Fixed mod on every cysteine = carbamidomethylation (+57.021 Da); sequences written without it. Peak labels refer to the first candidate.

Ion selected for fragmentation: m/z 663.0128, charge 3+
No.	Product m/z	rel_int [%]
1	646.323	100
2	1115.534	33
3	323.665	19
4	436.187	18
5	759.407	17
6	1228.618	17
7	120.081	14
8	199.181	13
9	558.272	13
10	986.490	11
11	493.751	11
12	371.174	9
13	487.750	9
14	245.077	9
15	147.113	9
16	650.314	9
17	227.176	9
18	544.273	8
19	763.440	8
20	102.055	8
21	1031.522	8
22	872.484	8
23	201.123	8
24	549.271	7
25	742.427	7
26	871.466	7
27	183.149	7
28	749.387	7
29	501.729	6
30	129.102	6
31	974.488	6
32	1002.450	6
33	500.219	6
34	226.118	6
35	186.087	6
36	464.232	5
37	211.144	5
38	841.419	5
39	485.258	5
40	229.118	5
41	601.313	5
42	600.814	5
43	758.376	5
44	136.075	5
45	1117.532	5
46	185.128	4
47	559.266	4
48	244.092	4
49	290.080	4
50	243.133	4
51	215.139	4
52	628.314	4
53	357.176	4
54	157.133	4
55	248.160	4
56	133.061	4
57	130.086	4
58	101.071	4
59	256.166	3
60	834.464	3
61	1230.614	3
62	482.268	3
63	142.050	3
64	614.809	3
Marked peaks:
m/z 147.113: y1 +K
m/z 436.187: y3 +CE
m/z 549.271: y4 +L
m/z 646.323: y5 +P
m/z 323.665: y5^2+
m/z 759.407: y6 +I
m/z 872.484: y7 +L
m/z 211.144: b2 +LP
m/z 482.268: b4 +RD
m/z 742.427: b6 +LF
m/z 871.466: b7 +E
m/z 986.490: b8 +D
m/z 493.751: b8^2+
m/z 1115.534: b9 +E
m/z 558.272: b9^2+
m/z 1228.618: b10 +L
m/z 614.809: b10^2+
m/z 129.102: y1-H2O
m/z 130.086: y1-NH3
m/z 628.314: y5-H2O
m/z 183.149: a2
m/z 199.181: internal LI-CO
m/z 201.123: internal DL-CO
m/z 215.139: internal EL-CO
m/z 227.176: internal LI
m/z 229.118: internal DL
m/z 243.133: internal EL
m/z 245.077: internal ED
m/z 290.080: internal CE
m/z 371.174: internal PLC
m/z 500.219: internal PLCE
m/z 102.055: immonium E
m/z 120.081: immonium F
Candidate peptides:
- LPRDLFEDELIPLCEK - very high
Calculated monoisotopic mass: 1986.0132 Da | Mass error: +1.7 ppm | Protein match: APOBEC1 complementation factor (A1CF, Q9NQ94) | Position in protein: 63-78 | Order not fixed by the main ion series: L1-P2, R3-D4, L5-F6, C14-E15

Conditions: Sample from Homo sapiens. Experimental condition: material: colorectal tissue, microdissected cells (FFPE); clinical group: cancer. Digestion enzyme: trypsin. Fragmentation: HCD.